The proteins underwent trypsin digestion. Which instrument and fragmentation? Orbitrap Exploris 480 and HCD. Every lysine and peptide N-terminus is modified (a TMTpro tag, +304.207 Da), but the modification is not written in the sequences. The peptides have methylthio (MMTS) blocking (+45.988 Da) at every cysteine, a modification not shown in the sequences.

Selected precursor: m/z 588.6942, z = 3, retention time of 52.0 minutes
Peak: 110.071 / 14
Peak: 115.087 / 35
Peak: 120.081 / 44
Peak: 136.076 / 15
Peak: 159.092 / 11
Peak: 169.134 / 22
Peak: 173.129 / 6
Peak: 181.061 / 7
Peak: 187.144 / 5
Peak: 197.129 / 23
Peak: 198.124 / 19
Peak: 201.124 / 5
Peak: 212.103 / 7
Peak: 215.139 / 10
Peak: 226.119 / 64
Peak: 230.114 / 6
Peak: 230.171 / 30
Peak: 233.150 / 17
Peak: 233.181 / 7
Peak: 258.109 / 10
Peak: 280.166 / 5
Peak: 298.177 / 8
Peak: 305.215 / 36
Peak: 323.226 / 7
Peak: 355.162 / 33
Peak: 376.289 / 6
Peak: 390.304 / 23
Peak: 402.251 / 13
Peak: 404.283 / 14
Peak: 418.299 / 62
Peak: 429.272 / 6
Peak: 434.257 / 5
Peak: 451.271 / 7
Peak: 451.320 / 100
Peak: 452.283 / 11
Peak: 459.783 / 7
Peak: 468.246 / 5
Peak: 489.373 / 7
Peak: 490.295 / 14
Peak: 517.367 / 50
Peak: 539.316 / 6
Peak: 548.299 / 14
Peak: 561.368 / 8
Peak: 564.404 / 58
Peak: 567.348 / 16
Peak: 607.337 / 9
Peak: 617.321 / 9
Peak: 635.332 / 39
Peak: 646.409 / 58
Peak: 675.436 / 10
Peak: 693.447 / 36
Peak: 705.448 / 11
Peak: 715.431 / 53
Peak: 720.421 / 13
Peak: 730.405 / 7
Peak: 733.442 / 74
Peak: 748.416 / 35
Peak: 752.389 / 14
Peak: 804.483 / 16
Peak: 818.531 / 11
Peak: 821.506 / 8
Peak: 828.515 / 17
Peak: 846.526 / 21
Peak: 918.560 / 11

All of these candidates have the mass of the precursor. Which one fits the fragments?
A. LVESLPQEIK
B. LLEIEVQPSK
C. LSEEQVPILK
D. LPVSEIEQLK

Chosen: A (LVESLPQEIK). Matched b and y fragment ions: 11 for A, 2 for B, 3 for C and 4 for D.

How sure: very high
Annotated peaks:
* 173.129 = SL-28 internal
* 198.124 = PQ-28 internal
* 201.124 = SL internal
* 226.119 = PQ internal
* 230.114 = QE-28 internal
* 258.109 = QE internal
* 280.166 = SLP-18 internal
* 298.177 = SLP internal
* 305.215 = cleaved tag
* 355.162 = PQE internal
* 390.304 = a1
* 402.251 = y4-18^2
* 418.299 = b1
* 451.271 = y5-17^2
* 451.320 = y1
* 459.783 = y5^2
* 468.246 = LPQE internal
* 489.373 = a2
* 517.367 = b2
* 564.404 = y2
* 646.409 = b3
* 675.436 = y3-18
* 693.447 = y3
* 705.448 = a4
* 715.431 = b4-18
* 733.442 = b4
* 804.483 = y4-17
* 818.531 = a5
* 821.506 = y4
* 828.515 = b5-18
* 846.526 = b5
* 918.560 = y5